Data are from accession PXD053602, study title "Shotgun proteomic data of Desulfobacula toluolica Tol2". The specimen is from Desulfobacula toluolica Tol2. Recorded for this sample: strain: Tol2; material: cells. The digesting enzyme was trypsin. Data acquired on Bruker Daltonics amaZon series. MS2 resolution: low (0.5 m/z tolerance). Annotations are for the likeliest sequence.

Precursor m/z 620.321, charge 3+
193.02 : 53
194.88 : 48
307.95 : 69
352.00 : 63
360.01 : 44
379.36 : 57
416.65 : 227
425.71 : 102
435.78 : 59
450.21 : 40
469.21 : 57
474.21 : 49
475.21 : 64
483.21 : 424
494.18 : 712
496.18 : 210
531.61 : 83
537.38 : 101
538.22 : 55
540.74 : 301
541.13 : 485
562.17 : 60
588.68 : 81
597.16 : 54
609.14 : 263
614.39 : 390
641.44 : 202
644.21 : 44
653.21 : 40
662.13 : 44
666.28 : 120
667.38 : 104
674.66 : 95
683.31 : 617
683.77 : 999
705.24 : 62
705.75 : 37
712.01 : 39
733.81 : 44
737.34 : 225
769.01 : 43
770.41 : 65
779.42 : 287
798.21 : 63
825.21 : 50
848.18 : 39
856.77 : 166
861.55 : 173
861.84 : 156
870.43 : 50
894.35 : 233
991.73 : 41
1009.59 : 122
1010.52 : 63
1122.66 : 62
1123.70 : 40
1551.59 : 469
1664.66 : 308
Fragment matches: 683.77 (y12^2) | 494.18 (b5) | 541.13 (b10^2) | 1551.59 (y14) | 483.21 (b9^2) | 614.39 (parent-H2O^3) | 1664.66 (y15) | 779.42 (y7) | 609.14 (b6) | 894.35 (y8) | 416.65 (b8-H2O^2) | 737.34 (b7) | 496.18 (y9-H2O^2) | 861.55 (y16^2) | 856.77 (b16^2) | 1009.59 (y9) | 666.28 (y6) | 425.71 (b8^2) | 537.38 (y5) | 674.66 (y12-H2O^2 or y12-NH3^2) | 531.61 (b10-H2O^2) | 588.68 (b11-NH3^2 or b11-H2O^2) | 307.95 (b3) | 1010.52 (y9 isotope) | 705.24 (b13^2) | 1122.66 (y10) | 379.36 (b4) | 597.16 (b11^2) | 474.21 (b9-H2O^2) | 194.88 (b2) | 662.13 (b12^2) | 1123.70 (y10 isotope) | 450.21 (y4)
Shortlist:
- HGIADDKLDDLESFGVK	99%
Chemical formula: C81H127N21O29
Monoisotopic mass: 1857.9109 Da
Bond coverage: 14 of 16
Organism: Desulfobacula toluolica